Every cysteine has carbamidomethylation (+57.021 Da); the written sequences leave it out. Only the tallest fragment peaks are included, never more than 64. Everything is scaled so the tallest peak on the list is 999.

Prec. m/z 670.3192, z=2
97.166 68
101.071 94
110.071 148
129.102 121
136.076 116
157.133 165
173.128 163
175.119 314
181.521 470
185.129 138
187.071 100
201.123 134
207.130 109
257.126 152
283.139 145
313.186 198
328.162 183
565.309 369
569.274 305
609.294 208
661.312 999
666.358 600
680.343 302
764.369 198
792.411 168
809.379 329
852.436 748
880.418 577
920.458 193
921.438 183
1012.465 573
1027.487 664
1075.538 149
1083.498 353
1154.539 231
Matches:
#1 QGAACWTAFTAR	fairly high, 90%
Mods: only the fixed ones; Molecular formula: C58H86N18O17S; Calculated mass: 1338.6139 Da; Precursor error: +7.4 ppm; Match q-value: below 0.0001; Protein: Uncharacterized protein (TGME49_244460, S8GPR1); Protein positions: 1109-1120; Protein's organism: Toxoplasma gondii; Measured neutral mass: 1338.624 Da
Marked peaks:
97.166 68 unassigned
101.071 94 a1
110.071 148 unassigned
129.102 121 unassigned
136.076 116 unassigned
157.133 165 unassigned
173.128 163 unassigned
175.119 314 y1
181.521 470 unassigned
185.129 138 unassigned
187.071 100 unassigned
201.123 134 unassigned
207.130 109 unassigned
257.126 152 b3
283.139 145 unassigned
313.186 198 unassigned
328.162 183 b4
565.309 369 y5
569.274 305 unassigned
609.294 208 unassigned
661.312 999 precursor-H2O 2+
666.358 600 y6
680.343 302 unassigned
764.369 198 unassigned
792.411 168 unassigned
809.379 329 unassigned
852.436 748 y7
880.418 577 unassigned
920.458 193 unassigned
921.438 183 unassigned
1012.465 573 y8
1027.487 664 unassigned
1075.538 149 unassigned
1083.498 353 y9
1154.539 231 y10

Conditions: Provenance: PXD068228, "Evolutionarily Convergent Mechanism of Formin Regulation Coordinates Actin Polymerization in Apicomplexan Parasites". Biological source: Toxoplasma gondii ME49. Recorded for this sample: strain: ME49; extract: in-gel tryptic digest. The protease here was trypsin. Note that the instrument was Orbitrap Eclipse.